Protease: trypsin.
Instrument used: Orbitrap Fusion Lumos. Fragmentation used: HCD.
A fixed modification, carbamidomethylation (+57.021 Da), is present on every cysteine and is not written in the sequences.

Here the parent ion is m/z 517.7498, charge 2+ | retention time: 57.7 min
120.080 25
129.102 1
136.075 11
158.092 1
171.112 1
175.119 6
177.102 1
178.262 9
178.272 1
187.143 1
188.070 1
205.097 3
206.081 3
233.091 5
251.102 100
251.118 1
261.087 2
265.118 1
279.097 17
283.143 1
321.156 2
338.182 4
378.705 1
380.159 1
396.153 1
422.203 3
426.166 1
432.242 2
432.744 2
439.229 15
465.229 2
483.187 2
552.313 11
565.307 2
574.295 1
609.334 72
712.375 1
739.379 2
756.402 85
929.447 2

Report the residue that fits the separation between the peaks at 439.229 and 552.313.
Observed difference: 113.084. Matching residue: leucine or isoleucine (L/I). Residue mass: 113.084.

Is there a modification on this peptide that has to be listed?
No, none to report.

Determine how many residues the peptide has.
Residue count: 8.

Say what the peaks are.
175.119 is y(1), 338.182 is y(2), 439.229 is y(3), 552.313 is y(4), 609.334 is y(5), 756.402 is y(6), 378.705 is y(6)++, 279.097 is b(2), 426.166 is b(3), 483.187 is b(4), 158.092 is y(1)-NH3, 321.156 is y(2)-NH3, 422.203 is y(3)-NH3, 739.379 is y(6)-NH3, 261.087 is b(2)-H2O, 251.102 is a(2), 171.112 is GL internal, 177.102 is FG-CO internal, 205.097 is FG internal, 265.118 is TY internal, 120.080 is imm. F, 136.075 is imm. Y

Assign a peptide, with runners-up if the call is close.
DYFGLTYR, secure, 99%

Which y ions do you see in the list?
y1, y2, y3, y4, y5 and y6.